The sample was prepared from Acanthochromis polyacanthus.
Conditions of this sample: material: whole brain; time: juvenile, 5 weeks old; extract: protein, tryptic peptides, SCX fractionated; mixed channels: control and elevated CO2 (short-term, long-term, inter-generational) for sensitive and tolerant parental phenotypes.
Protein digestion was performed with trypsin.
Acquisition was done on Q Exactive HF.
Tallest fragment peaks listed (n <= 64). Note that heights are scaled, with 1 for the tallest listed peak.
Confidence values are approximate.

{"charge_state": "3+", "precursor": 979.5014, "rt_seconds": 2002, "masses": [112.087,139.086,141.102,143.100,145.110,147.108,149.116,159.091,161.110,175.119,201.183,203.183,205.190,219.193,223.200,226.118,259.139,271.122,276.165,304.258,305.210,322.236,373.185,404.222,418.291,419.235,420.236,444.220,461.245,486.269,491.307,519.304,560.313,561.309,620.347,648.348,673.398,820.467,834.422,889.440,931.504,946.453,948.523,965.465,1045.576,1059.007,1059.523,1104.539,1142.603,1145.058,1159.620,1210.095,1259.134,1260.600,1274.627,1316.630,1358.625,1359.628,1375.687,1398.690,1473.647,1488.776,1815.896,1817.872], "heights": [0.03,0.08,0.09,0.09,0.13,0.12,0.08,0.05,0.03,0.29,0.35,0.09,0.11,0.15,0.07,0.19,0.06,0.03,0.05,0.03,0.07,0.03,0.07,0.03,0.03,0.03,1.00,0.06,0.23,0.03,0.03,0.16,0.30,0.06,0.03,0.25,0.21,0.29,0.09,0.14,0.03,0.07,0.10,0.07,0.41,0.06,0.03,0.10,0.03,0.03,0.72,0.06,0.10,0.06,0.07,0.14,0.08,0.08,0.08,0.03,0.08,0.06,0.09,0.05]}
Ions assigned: 112.09 immonium R-NH3; 159.09 immonium W; 175.12 y(1); 226.12 int PQ; 259.14 y(2)-NH3; 276.17 y(2); 305.21 intact tag; 373.19 int PQF; 404.22 y(4); 420.24 b(1); 444.22 y(5)-NH3; 461.25 y(5); 486.27 int PQFI; 491.31 a(2); 519.30 b(2); 560.31 y(6); 620.35 a(3); 648.35 b(3); 673.40 y(7); 820.47 y(8); 834.42 b(4); 889.44 b(12)^2; 931.50 y(9)-NH3; 946.45 b(13)^2; 948.52 y(9); 965.47 b(5); 1045.58 y(10); 1059.01 b(15)^2; 1104.54 b(6)-NH3; 1142.60 y(11)-NH3; 1145.06 y(20)^2; 1159.62 y(11); 1259.13 y(22)^2; 1274.63 y(12); 1375.69 y(13); 1488.78 y(14); 1815.90 y(17)
Ranking: {"[iTRAQ8plex]-DVEWMRPTELTDNPQFIVGGATR": "firm"}
Molecular formula: C122[13C]7H202N35[15N]O40S
Mass error: +0.6 ppm
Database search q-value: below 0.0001